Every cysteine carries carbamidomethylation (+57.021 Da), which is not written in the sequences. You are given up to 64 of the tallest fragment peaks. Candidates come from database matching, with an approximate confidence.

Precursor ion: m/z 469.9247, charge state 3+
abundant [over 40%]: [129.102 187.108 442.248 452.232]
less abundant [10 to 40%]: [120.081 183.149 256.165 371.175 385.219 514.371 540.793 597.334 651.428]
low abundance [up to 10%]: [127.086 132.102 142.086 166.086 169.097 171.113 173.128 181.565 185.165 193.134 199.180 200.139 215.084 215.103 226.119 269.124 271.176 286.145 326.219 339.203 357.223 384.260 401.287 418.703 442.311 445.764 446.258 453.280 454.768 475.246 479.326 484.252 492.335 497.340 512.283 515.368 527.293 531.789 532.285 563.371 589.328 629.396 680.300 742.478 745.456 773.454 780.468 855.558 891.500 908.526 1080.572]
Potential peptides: {"DVIGDQEHLRLL": "99%"}
Chemical formula: C61H102N18O20 | Monoisotopic mass: 1406.7518 Da | Precursor mass error: +0.3 ppm | Cleavages seen: 9 of 11 | Species: Homo sapiens | Order not fixed by the main ion series: D1-V2, R10-L11
Identified fragments:
- 132.10: y1
- 187.11: a2
- 215.10: b2
- 326.22: y5++
- 384.26: y3-NH3
- 401.29: y3
- 445.76: y7-H2O++
- 446.26: y7-NH3++
- 454.77: y7++
- 497.34: y4-NH3
- 512.28: y8++
- 514.37: y4
- 531.79: y9-H2O++
- 532.29: y9-NH3++
- 540.79: y9++
- 597.33: y10++
- 651.43: y5
- 780.47: y6
- 891.50: y7-NH3
- 908.53: y7
- 1080.57: y9

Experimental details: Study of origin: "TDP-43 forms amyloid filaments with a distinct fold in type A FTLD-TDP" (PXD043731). The sample comes from Homo sapiens. Peptides were generated by digestion with chymotrypsin. Instrument: Orbitrap Eclipse; fragmentation: HCD.